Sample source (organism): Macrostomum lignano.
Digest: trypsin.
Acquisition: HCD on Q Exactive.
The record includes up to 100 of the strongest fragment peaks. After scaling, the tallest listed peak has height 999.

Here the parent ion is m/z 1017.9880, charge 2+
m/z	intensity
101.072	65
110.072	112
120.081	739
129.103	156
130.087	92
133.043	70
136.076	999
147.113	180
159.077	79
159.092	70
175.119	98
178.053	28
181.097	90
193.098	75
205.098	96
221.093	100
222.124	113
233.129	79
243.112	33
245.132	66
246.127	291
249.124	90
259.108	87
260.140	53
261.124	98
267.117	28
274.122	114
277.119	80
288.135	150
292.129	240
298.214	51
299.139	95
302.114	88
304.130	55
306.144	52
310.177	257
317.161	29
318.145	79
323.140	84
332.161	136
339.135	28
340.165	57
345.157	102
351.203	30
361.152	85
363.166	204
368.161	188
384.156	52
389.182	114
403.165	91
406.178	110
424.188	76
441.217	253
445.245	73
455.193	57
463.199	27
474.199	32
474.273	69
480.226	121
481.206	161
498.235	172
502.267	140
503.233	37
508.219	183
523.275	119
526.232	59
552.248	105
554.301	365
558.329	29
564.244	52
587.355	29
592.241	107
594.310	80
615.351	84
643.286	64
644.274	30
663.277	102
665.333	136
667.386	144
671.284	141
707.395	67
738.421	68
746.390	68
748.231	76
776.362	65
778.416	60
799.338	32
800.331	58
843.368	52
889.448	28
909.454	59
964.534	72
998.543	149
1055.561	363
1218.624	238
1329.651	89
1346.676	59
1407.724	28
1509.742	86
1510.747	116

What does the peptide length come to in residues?
It contains 17 residues.

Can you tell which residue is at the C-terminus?
K (lysine).

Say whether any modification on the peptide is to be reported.
Nope.

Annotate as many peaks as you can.
- 147.113: y1 +K
- 310.177: y2 +Y
- 441.217: y3 +M
- 554.301: y4 +L
- 667.386: y5 +I
- 738.421: y6 +A
- 998.543: y8 +PY
- 1055.561: y9 +G
- 1218.624: y10 +Y
- 1346.676: y11 +Q
- 1509.742: y12 +Y
- 159.077: b2 +GT
- 306.144: b3 +F
- 363.166: b4 +G
- 526.232: b5 +Y
- 129.103: y1-H2O
- 130.087: y1-NH3
- 424.188: y3-NH3
- 1329.651: y11-NH3
- 665.333: y11-NH3(2+)
- 288.135: b3-H2O
- 345.157: b4-H2O
- 508.219: b5-H2O
- 671.284: b6-H2O
- 799.338: b7-H2O
- 800.331: b7-NH3
- 498.235: a5
- 193.098: internal-GY-CO
- 205.098: internal-FG
- 221.093: internal-GY
- 233.129: internal-PY-CO
- 245.132: internal-LM
- 249.124: internal-TF
- 261.124: internal-PY
- 292.129: internal-YQ
- 298.214: internal-AIL
- 318.145: internal-YGP
- 332.161: internal-PYA
- 368.161: internal-FGY
- 384.156: internal-GYY
- 389.182: internal-GPYA
- 445.245: internal-PYAI
- 455.193: internal-YYQ
- 481.206: internal-YGPY
- 558.329: internal-PYAIL
- 101.072: imm. Q
- 120.081: imm. F
- 136.076: imm. Y
- 1510.747: y12 iso1

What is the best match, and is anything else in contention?
1. GTFGYYQYGPYAILMYK, firm

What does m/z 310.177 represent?
The peak at m/z 310.177 is assigned to y2, which represents the last 2 residues (YK), charge 1+.

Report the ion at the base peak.
At m/z 136.076 the ion is imm. Y, which denotes the immonium ion of tyrosine.